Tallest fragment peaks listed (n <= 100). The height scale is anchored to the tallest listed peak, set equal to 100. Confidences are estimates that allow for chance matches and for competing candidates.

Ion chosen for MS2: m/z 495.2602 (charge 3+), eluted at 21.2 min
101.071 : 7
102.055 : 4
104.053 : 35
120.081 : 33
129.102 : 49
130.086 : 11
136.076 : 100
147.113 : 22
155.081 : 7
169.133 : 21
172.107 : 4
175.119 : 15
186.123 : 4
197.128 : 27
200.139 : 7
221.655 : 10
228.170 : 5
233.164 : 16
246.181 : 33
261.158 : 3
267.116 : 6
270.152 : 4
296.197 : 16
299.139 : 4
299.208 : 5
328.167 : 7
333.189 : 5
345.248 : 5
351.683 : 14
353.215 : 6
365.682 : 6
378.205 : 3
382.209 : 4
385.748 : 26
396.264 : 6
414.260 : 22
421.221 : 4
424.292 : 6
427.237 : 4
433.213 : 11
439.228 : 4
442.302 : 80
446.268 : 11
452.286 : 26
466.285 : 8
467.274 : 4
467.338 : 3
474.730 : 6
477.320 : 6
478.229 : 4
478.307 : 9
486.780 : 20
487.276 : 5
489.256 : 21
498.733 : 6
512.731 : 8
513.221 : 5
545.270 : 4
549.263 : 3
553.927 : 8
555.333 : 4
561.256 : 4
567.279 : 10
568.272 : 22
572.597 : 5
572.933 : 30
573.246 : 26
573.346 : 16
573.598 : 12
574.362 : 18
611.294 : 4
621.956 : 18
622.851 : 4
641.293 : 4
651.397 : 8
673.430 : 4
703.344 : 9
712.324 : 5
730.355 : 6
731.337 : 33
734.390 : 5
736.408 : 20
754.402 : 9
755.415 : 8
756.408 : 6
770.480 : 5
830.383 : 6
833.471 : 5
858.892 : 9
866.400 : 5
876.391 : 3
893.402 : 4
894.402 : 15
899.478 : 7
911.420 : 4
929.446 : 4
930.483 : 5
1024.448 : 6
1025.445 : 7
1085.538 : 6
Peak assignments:
147.113 → y1
246.181 → y2
345.248 → y3
442.302 → y4
221.655 → y4(2+)
573.346 → y5
736.408 → y6
899.478 → y7
1085.538 → y9
911.420 → b8
129.102 → y1-18
130.086 → y1-17
228.170 → y2-18
424.292 → y4-18
382.209 → b4-17
439.228 → b5-17
567.279 → b6-18
568.272 → b6-17
730.355 → b7-18
731.337 → b7-17
365.682 → b7-18(2+)
893.402 → b8-18
894.402 → b8-17
1024.448 → b9-18
1025.445 → b9-17
512.731 → b9-18(2+)
513.221 → b9-17(2+)
561.256 → b10-18(2+)
611.294 → b11-17(2+)
101.071 → a1
172.107 → a2
489.256 → p-18(3+)
169.133 → internal PV-28
186.123 → internal KG
197.128 → internal PV
200.139 → internal AK
296.197 → internal PVV
328.167 → internal MPV
427.237 → internal MPVV
478.229 → internal KGEY
102.055 → immonium E
104.053 → immonium M
136.076 → immonium Y
Possible peptides:
1. QAAKGEYYMPVVK	firm
Chemical formula: C68H106N16O19S | Calculated mass: 1482.7541 Da | Share of listed intensity explained: 56% | Bond coverage: 8 of 12 | Taxon: Akkermansia muciniphila | Measured neutral mass: 1482.759 Da

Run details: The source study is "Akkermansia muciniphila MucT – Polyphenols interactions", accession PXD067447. Sample source (organism): Akkermansia muciniphila ATCC BAA-835. The sample: strain: MucT (ATCC BAA-835); material: cells; medium: basal medium; treatment: vehicle control; time: 21 h. Cleaved with trypsin. Measured on Orbitrap Exploris 480 (HCD).